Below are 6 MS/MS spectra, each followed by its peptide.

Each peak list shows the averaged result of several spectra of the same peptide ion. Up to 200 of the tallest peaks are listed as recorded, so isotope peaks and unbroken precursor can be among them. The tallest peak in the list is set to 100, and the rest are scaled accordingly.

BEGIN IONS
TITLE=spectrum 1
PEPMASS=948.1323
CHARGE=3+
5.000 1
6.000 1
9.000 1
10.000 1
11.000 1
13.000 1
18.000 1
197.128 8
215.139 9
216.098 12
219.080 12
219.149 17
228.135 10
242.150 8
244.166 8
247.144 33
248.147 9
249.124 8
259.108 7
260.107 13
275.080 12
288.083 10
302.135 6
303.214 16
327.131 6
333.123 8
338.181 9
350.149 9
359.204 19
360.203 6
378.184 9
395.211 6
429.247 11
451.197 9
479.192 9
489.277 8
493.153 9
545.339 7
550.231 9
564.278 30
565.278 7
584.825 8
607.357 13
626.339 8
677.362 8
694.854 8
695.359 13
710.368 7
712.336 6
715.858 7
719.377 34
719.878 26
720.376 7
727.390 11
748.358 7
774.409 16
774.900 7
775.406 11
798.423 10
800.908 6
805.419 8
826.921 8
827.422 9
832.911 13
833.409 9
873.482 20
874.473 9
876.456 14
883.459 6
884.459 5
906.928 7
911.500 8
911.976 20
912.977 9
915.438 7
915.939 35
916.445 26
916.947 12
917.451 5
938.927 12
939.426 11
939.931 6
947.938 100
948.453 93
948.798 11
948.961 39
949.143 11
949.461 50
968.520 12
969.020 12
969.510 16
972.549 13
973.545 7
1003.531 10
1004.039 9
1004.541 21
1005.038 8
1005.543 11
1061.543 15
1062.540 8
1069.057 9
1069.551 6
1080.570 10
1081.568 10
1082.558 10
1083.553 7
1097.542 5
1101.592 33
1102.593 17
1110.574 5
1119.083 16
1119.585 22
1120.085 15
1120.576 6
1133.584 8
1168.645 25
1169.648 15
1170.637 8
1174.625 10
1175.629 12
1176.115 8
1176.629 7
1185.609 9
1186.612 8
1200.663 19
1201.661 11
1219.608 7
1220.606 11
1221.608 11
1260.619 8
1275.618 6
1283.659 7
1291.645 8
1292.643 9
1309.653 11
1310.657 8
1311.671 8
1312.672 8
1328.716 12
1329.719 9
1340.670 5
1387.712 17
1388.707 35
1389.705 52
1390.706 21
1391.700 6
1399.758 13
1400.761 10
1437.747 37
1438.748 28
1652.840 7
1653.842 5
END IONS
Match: SMNC(cam)LTEALGLSQPGN(deam)GSLLATHADRK (prob. 0.99)
Peak labels:
- 219.080: b2
- 242.150: internal ALG
- 302.135: internal TEA
- 303.214: y2
- 327.131: internal PGN(deam)G
- 333.123: b3
- 489.277: y4
- 493.153: b4
- 584.825: y11^2
- 626.339: y5
- 710.368: y6-17
- 719.377: y14^2
- 719.878: y14^2 13C
- 720.376: y14^2 13C2
- 727.390: y6
- 774.409: y15-18^2
- 774.900: y15-17^2
- 775.406: y15-17^2 13C
- 798.423: y7
- 826.921: y16^2
- 827.422: y16^2 13C
- 883.459: y17^2
- 911.500: y8
- 911.976: y18^2
- 968.520: y19^2
- 969.020: y19^2 13C
- 969.510: y19^2 13C2
- 1110.574: y22-17^2
- 1119.083: y22^2
- 1119.585: y22^2 13C
- 1120.085: y22^2 13C2
- 1120.576: y22^2 13C3
- 1168.645: y11
- 1169.648: y11 13C
- 1170.637: y11 13C2
- 1175.629: y23^2
- 1176.115: y23^2 13C
- 1176.629: y23^2 13C2
- 1283.659: y12
- 1312.672: y25^2
- 1437.747: y14
- 1438.748: y14 13C
- 1652.840: y16
- 1653.842: y16 13C

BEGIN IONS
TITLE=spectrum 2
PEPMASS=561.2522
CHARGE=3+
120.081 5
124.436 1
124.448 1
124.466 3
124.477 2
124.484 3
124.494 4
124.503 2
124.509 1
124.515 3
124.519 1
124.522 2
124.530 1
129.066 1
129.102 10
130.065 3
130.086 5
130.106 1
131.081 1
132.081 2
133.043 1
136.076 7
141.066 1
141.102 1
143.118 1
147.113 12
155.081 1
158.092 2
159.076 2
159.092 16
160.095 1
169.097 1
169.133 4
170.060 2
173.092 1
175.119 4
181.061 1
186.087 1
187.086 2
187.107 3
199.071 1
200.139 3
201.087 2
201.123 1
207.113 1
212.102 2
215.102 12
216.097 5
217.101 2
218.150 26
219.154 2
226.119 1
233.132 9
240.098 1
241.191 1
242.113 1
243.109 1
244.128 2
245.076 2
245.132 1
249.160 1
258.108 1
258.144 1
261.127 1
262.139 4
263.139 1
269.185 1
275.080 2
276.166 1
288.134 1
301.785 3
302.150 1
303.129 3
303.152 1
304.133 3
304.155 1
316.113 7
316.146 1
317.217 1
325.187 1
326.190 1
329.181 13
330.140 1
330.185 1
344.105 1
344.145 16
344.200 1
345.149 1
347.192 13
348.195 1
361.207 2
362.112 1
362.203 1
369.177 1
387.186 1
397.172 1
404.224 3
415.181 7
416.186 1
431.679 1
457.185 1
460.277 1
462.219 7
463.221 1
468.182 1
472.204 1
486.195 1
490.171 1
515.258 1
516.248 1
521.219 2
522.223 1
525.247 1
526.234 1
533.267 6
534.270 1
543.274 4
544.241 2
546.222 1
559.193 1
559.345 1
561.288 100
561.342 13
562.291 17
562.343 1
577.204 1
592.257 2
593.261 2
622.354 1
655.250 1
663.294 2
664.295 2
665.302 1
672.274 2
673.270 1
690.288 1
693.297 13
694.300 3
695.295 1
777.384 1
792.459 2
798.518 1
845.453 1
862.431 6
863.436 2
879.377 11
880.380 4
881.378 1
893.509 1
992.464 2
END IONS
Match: SQNC(cam)SLIWC(cam)EQTR (prob. 0.99)
Peak labels:
- 133.043: C(cam) immonium
- 158.092: y1-17
- 159.092: W immonium
- 160.095: W immonium 13C
- 175.119: y1
- 199.071: b2-17
- 216.097: b2
- 217.101: b2 13C
- 276.166: y2
- 330.140: b3
- 344.105: internal NC(cam)S-18
- 362.112: internal NC(cam)S
- 404.224: y3
- 431.679: y6-17^2
- 490.171: b4
- 515.258: y4-18
- 533.267: y4
- 534.270: y4 13C
- 559.193: b5-18
- 577.204: b5
- 672.274: b6-18
- 673.270: b6-18 13C
- 690.288: b6
- 693.297: y5
- 694.300: y5 13C
- 695.295: y5 13C2
- 879.377: y6
- 880.380: y6 13C
- 881.378: y6 13C2
- 992.464: y7

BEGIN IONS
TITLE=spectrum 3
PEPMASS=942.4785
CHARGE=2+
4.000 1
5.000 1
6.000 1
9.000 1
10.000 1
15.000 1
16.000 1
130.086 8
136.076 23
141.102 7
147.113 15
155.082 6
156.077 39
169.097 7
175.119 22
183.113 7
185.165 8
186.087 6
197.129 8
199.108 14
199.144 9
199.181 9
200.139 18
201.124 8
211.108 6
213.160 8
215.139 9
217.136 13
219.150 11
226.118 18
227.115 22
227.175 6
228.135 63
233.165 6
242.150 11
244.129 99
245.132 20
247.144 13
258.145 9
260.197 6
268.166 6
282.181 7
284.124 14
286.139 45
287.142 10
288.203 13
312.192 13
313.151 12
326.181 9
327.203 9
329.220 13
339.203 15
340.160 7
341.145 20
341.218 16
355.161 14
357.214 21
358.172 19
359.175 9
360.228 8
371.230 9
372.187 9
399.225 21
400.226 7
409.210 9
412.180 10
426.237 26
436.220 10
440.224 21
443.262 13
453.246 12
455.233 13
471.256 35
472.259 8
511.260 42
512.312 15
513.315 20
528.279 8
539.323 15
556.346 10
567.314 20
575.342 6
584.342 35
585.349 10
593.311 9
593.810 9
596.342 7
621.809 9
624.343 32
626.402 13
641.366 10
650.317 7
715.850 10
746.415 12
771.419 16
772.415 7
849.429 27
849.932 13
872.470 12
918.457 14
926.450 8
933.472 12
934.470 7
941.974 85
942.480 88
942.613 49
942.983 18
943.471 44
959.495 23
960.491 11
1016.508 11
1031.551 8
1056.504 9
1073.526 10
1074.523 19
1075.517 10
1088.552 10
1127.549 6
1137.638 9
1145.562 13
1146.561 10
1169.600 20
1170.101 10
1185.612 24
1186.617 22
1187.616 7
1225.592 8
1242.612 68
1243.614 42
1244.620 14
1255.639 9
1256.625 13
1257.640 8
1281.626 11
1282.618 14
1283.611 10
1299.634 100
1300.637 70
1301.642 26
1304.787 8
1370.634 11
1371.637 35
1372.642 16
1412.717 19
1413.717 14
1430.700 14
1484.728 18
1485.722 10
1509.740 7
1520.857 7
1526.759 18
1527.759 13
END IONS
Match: SGVIN(deam)LGPADSTFLANVAH (prob. 0.99)
Peak labels:
- 141.102: internal PA-28
- 155.082: internal GP
- 156.077: y1
- 169.097: internal PA
- 185.165: internal VI-28
- 186.087: internal AN
- 213.160: internal VI
- 226.118: b3-18
- 227.115: y2
- 244.129: b3
- 245.132: b3 13C
- 268.166: internal LGP
- 284.124: internal PAD
- 286.139: internal N(deam)LG
- 287.142: internal N(deam)LG 13C
- 326.181: y3
- 329.220: a4
- 339.203: b4-18
- 341.145: internal GPAD
- 357.214: b4
- 399.225: internal IN(deam)LG
- 400.226: internal IN(deam)LG 13C
- 440.224: y4
- 511.260: y5
- 567.314: b6-18
- 621.809: y12^2
- 624.343: y6
- 650.317: y13^2
- 771.419: y7
- 772.415: y7 13C
- 872.470: y8
- 933.472: parent-18^2
- 942.480: parent^2
- 942.983: parent^2 13C
- 959.495: y9
- 960.491: y9 13C
- 1056.504: y10-18
- 1074.523: y10
- 1075.517: y10 13C
- 1127.549: y11-18
- 1145.562: y11
- 1146.561: y11 13C
- 1225.592: y12-17
- 1242.612: y12
- 1243.614: y12 13C
- 1244.620: y12 13C2
- 1281.626: y13-18
- 1282.618: y13-17
- 1283.611: y13-17 13C
- 1299.634: y13
- 1300.637: y13 13C
- 1301.642: y13 13C2
- 1412.717: y14
- 1413.717: y14 13C
- 1509.740: y15-18

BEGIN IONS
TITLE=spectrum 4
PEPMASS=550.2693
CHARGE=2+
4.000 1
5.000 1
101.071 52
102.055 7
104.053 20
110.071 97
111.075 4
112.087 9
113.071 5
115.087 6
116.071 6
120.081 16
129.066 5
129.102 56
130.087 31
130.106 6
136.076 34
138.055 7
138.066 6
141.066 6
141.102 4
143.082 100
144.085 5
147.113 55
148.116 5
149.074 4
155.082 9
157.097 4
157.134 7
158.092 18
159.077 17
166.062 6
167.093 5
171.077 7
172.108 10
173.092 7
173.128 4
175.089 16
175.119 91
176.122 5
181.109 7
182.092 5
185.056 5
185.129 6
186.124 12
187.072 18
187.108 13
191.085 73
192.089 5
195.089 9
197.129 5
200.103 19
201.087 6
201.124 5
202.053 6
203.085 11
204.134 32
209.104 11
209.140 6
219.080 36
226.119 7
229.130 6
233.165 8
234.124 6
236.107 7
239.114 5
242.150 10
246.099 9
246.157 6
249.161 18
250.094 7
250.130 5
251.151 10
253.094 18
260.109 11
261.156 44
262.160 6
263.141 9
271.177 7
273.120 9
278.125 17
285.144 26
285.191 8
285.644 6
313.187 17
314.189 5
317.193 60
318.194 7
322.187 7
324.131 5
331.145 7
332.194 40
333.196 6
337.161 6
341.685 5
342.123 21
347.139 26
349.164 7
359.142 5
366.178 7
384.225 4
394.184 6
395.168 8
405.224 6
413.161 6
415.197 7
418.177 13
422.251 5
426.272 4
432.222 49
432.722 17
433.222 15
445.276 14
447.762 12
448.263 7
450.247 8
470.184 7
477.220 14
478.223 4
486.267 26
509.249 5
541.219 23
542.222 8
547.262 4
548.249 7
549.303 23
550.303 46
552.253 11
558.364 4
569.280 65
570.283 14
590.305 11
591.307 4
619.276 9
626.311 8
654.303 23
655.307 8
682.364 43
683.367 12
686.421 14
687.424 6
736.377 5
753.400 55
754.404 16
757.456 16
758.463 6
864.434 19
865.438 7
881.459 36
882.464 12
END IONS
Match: SMQALHDAAR (prob. 0.99)
Peak labels:
- 101.071: Q immonium
- 104.053: M immonium
- 110.071: H immonium
- 111.075: H immonium 13C
- 112.087: R-17 immonium
- 158.092: y1-17
- 175.119: y1
- 176.122: y1 13C
- 191.085: a2
- 192.089: a2 13C
- 219.080: b2
- 229.130: y2-17
- 246.157: y2
- 285.144: y5^2
- 285.644: y5^2 13C
- 313.187: internal QAL
- 314.189: internal QAL 13C
- 317.193: y3
- 318.194: y3 13C
- 322.187: internal ALH
- 324.131: internal HDA
- 331.145: internal MQA
- 341.685: y6^2
- 347.139: b3
- 366.178: internal LHD
- 395.168: internal HDAA
- 415.197: y4-17
- 418.177: b4
- 432.222: y4
- 433.222: y4 13C
- 450.247: internal QALH
- 552.253: y5-17
- 569.280: y5
- 570.283: y5 13C
- 682.364: y6
- 683.367: y6 13C
- 736.377: y7-17
- 753.400: y7
- 754.404: y7 13C
- 864.434: y8-17
- 865.438: y8-17 13C
- 881.459: y8
- 882.464: y8 13C

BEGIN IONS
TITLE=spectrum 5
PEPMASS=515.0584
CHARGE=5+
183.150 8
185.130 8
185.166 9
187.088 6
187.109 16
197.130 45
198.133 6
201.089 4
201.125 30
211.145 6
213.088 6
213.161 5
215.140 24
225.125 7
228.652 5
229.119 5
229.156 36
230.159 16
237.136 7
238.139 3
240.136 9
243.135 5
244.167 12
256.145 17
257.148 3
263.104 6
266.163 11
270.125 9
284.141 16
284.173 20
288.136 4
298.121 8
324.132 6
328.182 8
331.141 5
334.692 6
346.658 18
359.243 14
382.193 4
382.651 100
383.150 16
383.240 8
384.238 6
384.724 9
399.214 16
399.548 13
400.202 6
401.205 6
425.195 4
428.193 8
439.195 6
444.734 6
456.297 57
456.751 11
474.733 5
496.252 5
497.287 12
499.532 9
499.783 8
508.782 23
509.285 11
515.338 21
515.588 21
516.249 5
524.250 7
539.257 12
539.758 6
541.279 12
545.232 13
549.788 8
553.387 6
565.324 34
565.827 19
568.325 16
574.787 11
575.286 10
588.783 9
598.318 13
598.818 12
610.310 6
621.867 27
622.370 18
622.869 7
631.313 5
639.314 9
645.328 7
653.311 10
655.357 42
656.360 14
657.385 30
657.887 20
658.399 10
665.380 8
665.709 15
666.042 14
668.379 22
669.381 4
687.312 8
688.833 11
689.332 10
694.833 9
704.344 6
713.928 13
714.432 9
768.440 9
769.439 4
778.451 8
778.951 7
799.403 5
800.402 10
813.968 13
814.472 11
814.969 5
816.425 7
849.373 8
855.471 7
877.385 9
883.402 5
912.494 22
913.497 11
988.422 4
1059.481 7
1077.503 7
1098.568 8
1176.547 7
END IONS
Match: SLADHYKFDVEAPWGSLSANVHK (prob. 0.99)
Peak labels:
- 201.125: b2
- 244.167: a3
- 266.163: y2-18
- 284.173: y2
- 324.132: internal ADH
- 328.182: y6^2
- 331.141: internal WGS
- 383.240: y3
- 384.724: y7^2
- 399.214: y11^3
- 399.548: y11^3 13C
- 428.193: internal PWGS
- 456.751: y9^2
- 496.252: a5
- 497.287: y4
- 524.250: b5
- 539.257: b9^2
- 539.758: b9^2 13C
- 541.279: y10-17^2
- 549.788: y10^2
- 568.325: y5
- 588.783: b10^2
- 598.318: y11^2
- 598.818: y11^2 13C
- 653.311: b11^2
- 655.357: y6
- 656.360: y6 13C
- 687.312: b6
- 688.833: b12^2
- 689.332: b12^2 13C
- 768.440: y7
- 769.439: y7 13C
- 855.471: y8
- 912.494: y9
- 913.497: y9 13C
- 1077.503: b9
- 1098.568: y10

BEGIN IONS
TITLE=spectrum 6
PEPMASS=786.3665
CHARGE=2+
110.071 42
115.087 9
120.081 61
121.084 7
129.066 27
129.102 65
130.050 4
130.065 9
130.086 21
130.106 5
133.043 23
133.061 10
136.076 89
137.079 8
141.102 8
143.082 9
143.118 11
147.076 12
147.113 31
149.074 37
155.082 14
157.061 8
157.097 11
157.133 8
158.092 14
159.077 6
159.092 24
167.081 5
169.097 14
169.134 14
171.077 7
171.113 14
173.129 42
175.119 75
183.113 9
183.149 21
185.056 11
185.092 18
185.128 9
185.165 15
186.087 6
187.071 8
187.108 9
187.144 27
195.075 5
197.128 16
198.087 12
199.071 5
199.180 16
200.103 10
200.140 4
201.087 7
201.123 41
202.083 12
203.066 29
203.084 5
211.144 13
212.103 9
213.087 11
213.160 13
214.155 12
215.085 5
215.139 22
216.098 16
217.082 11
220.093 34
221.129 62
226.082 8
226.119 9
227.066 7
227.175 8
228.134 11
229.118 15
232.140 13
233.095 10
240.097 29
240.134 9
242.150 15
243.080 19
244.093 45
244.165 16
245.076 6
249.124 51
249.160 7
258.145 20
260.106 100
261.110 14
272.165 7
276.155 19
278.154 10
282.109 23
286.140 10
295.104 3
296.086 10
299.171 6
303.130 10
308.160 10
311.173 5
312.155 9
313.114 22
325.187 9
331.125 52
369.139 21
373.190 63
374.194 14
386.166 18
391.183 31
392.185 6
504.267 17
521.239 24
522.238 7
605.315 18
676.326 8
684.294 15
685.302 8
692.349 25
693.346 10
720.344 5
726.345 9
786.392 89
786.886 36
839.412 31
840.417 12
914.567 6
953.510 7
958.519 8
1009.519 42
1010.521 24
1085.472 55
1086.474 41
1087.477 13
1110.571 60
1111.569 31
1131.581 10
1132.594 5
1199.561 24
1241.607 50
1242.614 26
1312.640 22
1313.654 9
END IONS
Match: SN(deam)QMTGLFSTIDEK (prob. 0.99)
Peak labels:
- 120.081: F immonium
- 121.084: F immonium 13C
- 129.102: y1-18
- 130.086: y1-17
- 147.113: y1
- 185.056: b2-18
- 203.066: b2
- 258.145: y2-18
- 272.165: internal TGL
- 276.155: y2
- 303.130: a3
- 313.114: b3-18
- 331.125: b3
- 391.183: y3
- 392.185: y3 13C
- 504.267: y4
- 605.315: y5
- 676.326: y12-18^2
- 692.349: y6
- 693.346: y6 13C
- 839.412: y7
- 840.417: y7 13C
- 1009.519: y9
- 1010.521: y9 13C
- 1110.571: y10
- 1111.569: y10 13C
- 1241.607: y11
- 1242.614: y11 13C

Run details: Sample organism: Escherichia coli. Spectra were acquired by HCD fragmentation.